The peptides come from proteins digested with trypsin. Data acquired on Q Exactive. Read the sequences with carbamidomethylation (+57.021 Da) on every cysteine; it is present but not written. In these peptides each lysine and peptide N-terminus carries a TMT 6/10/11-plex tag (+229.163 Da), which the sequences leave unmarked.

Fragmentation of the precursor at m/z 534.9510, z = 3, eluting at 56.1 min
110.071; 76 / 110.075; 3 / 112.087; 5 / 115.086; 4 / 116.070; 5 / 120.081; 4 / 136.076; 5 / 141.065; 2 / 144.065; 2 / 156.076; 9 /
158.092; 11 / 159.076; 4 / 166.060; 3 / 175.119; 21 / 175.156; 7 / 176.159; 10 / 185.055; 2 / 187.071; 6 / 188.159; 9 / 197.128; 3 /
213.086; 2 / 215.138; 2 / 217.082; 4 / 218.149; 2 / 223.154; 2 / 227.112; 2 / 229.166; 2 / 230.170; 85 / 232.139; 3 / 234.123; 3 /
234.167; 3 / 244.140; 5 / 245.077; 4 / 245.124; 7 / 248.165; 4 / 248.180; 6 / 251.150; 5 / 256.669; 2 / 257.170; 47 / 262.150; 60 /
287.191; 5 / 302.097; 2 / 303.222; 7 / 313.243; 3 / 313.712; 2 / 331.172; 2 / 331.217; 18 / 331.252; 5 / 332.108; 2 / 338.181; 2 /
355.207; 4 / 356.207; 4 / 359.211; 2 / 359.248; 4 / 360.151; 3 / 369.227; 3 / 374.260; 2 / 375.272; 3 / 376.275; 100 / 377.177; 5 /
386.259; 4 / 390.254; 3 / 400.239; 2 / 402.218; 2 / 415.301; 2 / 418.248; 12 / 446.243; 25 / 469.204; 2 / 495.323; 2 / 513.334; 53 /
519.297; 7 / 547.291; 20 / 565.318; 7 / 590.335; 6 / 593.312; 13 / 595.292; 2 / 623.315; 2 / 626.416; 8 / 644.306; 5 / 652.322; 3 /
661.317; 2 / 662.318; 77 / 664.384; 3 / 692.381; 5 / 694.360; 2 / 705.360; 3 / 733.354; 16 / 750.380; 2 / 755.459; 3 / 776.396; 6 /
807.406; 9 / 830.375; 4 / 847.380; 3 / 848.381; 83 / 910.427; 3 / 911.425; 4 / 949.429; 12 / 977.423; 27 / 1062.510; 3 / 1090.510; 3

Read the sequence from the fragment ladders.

Precursor record: m/z 534.9510 | charge 3+ | neutral mass 1601.831 Da.

The y ladder begins at 19.018 (water plus a proton) and is read from the C-terminus:
y1 376.275: +357.257 = K(+229.16)
y2 513.334: +137.059 = H
y3 626.416: +113.082 = L/I
y4 755.459: +129.043 = E
Between the last y ion and the whole peptide (MH+): 847.38 = an unresolved gap

With a proton (1.007) as the starting point, the b ladder from the N-terminus reads:
b1 331.217: +330.210 = T with the terminal +229.16
b2 418.248: +87.031 = S
b3 547.291: +129.043 = E
b4 662.318: +115.027 = D
b5 733.354: +71.036 = A
b6 848.381: +115.027 = D
b7 977.423: +129.042 = E
b8 1090.510: +113.087 = L/I
Subtracting water and the last b ion from MH+: 494.32 = possibly H + K(+229.16)

Sequence matched: TSEDADELHK (theoretical mass 1601.830 Da). The mass differences alone cannot distinguish L from I.

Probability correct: 99%
Peak assignments: 376.28: y1, 513.33: y2, 257.17: y2^2, 626.42: y3, 313.71: y3^2, 755.46: y4, 331.22: b1, 418.25: b2, 547.29: b3, 662.32: b4, 733.35: b5, 848.38: b6, 977.42: b7, 1090.51: b8, 359.25: y1-NH3, 495.32: y2-H2O, 369.23: y4-H2O^2, 400.24: b2-H2O, 644.31: b4-H2O, 830.38: b6-H2O, 303.22: a1, 390.25: a2, 519.30: a3, 705.36: a5, 949.43: a7, 1062.51: a8, 159.08: internal DA-CO, 187.07: internal DA, 217.08: internal SE, 223.15: internal LH-CO, 245.08: internal ED, 251.15: internal LH, 302.10: internal DAD, 332.11: internal SED, 110.07: imm H, 230.17: tag ion